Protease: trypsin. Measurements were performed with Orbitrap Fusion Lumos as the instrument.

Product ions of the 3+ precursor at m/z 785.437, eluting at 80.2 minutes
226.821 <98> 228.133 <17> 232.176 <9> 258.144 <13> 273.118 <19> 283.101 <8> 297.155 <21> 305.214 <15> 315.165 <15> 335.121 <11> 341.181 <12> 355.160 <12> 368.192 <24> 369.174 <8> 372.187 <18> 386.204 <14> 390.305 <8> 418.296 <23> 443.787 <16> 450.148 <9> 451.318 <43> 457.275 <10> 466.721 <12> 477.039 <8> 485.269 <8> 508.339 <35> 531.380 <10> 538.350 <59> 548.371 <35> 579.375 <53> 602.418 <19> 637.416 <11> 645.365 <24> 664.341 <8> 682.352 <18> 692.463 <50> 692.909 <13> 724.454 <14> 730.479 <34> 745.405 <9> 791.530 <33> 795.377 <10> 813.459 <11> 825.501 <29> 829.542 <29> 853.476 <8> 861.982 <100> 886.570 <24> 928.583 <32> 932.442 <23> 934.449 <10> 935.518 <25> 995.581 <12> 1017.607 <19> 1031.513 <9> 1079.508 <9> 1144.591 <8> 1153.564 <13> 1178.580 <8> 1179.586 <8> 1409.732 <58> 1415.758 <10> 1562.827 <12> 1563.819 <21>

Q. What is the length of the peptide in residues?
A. It contains 21 residues.

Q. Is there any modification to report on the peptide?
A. Yes. The peptide carries the following: a TMTpro tag on K21.

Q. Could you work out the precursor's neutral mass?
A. By the relation M = (m/z − 1.00728) × 3, M is 2353.289 Da.

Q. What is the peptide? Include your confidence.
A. LNSAVFPGGQGGPLMHVIAGK(tmtpro)
Assignment confidence: 0.99

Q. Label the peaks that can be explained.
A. 228.133: b2 | 258.144: int(SAV) | 273.118: int(NSA) | 297.155: b3-H2O | 305.214: tag ion | 315.165: b3 | 368.192: b4-H2O | 369.174: b4-NH3 | 372.187: int(NSAV) | 386.204: b4 | 451.318: y1 | 457.275: a5 | 485.269: b5 | 508.339: y2 | 579.375: y3 | 692.463: y4 | 791.530: y5 | 813.459: y14 2+ | 853.476: y15-NH3 2+ | 861.982: y15 2+ | 928.583: y6 | 935.518: y16 2+

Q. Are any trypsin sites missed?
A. None were missed.